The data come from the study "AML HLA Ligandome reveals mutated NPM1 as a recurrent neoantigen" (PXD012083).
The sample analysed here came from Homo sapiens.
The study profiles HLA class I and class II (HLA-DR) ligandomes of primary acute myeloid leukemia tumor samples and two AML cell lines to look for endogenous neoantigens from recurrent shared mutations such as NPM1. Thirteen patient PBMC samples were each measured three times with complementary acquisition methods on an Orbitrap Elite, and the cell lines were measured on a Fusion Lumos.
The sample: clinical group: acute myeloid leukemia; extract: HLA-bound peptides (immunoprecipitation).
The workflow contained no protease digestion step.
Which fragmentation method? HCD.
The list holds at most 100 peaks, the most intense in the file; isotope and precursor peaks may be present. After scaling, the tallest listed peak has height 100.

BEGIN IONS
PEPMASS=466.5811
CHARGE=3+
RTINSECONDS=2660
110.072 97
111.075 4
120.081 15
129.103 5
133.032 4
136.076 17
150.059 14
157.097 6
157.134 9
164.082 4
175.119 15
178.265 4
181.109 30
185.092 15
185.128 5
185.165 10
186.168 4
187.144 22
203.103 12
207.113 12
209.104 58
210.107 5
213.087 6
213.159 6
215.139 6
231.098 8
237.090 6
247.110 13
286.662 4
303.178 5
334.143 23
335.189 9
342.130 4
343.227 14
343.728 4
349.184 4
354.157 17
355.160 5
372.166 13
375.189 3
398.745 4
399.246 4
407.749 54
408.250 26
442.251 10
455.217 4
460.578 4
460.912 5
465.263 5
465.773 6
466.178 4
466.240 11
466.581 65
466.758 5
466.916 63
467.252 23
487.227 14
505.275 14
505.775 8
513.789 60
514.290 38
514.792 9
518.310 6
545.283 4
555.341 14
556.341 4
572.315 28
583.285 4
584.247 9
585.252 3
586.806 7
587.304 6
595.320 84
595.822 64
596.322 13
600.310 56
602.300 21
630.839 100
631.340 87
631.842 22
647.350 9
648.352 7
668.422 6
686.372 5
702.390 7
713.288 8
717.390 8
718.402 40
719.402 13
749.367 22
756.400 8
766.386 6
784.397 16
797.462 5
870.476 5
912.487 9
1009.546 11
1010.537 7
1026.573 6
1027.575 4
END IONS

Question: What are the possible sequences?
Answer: HAYPDELIRQR
How sure: very high

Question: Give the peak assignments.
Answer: 175.119 = y1; 303.178 = y2; 343.227 = y5 2+; 407.749 = y6 2+; 1026.573 = y8; 513.789 = y8 2+; 595.320 = y9 2+; 630.839 = y10 2+; 209.104 = b2; 372.166 = b3; 584.247 = b5; 713.288 = b6; 442.251 = y3-NH3; 555.341 = y4-NH3; 668.422 = y5-NH3; 797.462 = y6-NH3; 398.745 = y6-H2O 2+; 912.487 = y7-NH3; 1009.546 = y8-NH3; 505.275 = y8-NH3 2+; 586.806 = y9-NH3 2+; 354.157 = b3-H2O; 181.109 = a2; 460.578 = precursor-H2O 3+; 466.581 = precursor 3+; 185.092 = internal-PD-CO; 213.087 = internal-PD; 342.130 = internal-PDE; 455.217 = internal-PDEL; 110.072 = H immonium; 136.076 = Y immonium; 111.075 = H immonium M+1; 210.107 = b2 M+1; 343.728 = y5 2+ M+1; 355.160 = b3-H2O M+1; 408.250 = y6 2+ M+1; 460.912 = precursor-H2O 3+ M+1; 466.916 = precursor 3+ M+1; 467.252 = precursor 3+ M+2; 505.775 = y8-NH3 2+ M+1; 514.290 = y8 2+ M+1; 514.792 = y8 2+ M+2; 556.341 = y4-NH3 M+1; 585.252 = b5 M+1; 587.304 = y9-NH3 2+ M+1; 595.822 = y9 2+ M+1; 596.322 = y9 2+ M+2; 631.340 = y10 2+ M+1; 631.842 = y10 2+ M+2; 1027.575 = y8 M+1